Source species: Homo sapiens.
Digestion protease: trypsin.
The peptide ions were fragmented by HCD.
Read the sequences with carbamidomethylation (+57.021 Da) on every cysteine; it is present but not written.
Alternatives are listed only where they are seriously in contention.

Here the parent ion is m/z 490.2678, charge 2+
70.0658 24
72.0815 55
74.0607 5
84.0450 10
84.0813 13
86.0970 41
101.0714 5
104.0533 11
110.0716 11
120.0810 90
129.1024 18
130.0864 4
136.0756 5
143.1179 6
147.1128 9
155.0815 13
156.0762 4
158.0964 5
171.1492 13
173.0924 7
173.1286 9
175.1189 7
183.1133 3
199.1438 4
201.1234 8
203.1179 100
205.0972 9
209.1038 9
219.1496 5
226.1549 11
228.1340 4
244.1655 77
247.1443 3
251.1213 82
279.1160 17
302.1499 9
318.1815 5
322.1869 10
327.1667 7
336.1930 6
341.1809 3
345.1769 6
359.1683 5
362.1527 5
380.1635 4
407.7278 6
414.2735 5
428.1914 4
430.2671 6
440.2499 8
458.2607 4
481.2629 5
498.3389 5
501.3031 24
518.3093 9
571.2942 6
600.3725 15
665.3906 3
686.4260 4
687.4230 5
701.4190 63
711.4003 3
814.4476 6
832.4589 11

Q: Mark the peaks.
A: 147.1128 [y1 +K] | 244.1655 [y2 +P] | 414.2735 [y4 +GL] | 501.3031 [y5 +S] | 600.3725 [y6 +V] | 701.4190 [y7 +T] | 832.4589 [y8 +M] | 279.1160 [b2 +FM] | 380.1635 [b3 +T] | 129.1024 [y1-H2O] | 130.0864 [y1-NH3] | 226.1549 [y2-H2O] | 814.4476 [y8-H2O] | 407.7278 [y8-H2O++] | 362.1527 [b3-H2O] | 251.1213 [a2] | 481.2629 [prec-H2O++] | 173.1286 [internal TV-CO] | 183.1133 [internal TV-H2O] | 201.1234 [internal TV] | 345.1769 [internal TVSG] | 70.0658 [P immonium] | 72.0815 [V immonium] | 74.0607 [T immonium] | 84.0813 [K-NH3 immonium] | 86.0970 [L/I immonium] | 104.0533 [M immonium] | 120.0810 [F immonium]

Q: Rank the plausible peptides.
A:
- FMTVSGLPK | 0.99

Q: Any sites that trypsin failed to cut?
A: Count: 0.

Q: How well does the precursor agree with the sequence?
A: Computed m/z 490.2677, giving +0.2 ppm error.